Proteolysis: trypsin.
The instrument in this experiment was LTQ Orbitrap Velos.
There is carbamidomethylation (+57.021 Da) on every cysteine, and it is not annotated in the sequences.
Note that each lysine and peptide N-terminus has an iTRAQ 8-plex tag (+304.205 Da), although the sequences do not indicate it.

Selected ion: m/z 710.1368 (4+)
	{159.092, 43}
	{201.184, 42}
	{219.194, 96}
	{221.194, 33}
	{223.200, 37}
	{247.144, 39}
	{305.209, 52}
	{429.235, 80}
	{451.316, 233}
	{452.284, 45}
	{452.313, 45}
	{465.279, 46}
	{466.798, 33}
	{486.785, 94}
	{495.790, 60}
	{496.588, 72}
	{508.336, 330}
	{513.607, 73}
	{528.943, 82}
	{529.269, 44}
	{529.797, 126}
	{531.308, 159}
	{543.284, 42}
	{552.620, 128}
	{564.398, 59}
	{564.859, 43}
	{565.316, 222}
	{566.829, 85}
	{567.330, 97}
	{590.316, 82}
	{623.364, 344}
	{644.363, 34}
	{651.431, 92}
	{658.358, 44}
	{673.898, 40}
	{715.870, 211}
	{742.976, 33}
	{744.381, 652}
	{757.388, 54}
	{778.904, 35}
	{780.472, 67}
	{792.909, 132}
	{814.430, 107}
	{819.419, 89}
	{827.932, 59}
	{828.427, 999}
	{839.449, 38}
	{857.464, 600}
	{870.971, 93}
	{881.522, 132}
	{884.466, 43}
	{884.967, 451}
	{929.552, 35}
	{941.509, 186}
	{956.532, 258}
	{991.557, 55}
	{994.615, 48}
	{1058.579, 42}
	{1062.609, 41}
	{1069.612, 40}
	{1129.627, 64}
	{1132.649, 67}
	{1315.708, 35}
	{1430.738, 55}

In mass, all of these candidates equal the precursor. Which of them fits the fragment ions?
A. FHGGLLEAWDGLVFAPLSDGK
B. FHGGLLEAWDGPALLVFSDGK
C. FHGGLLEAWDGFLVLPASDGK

B.

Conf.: almost certain
Ions assigned: 159.09: imm. W, 247.14: internal-VF, 305.21: cleaved tag, 429.24: y5++, 451.32: y1, 452.28: b1, 465.28: b6++, 508.34: y2, 529.80: b7++, 565.32: b8++, 623.36: y3, 658.36: b9++, 715.87: b10++, 744.38: b11++, 792.91: b12++, 819.42: b13-H2O++, 828.43: b13++, 839.45: y5-H2O, 857.46: y5, 884.97: b14++, 929.55: b6, 941.51: b15++, 956.53: y6, 1058.58: b7, 1069.61: y7, 1129.63: b8, 1315.71: b9, 1430.74: b10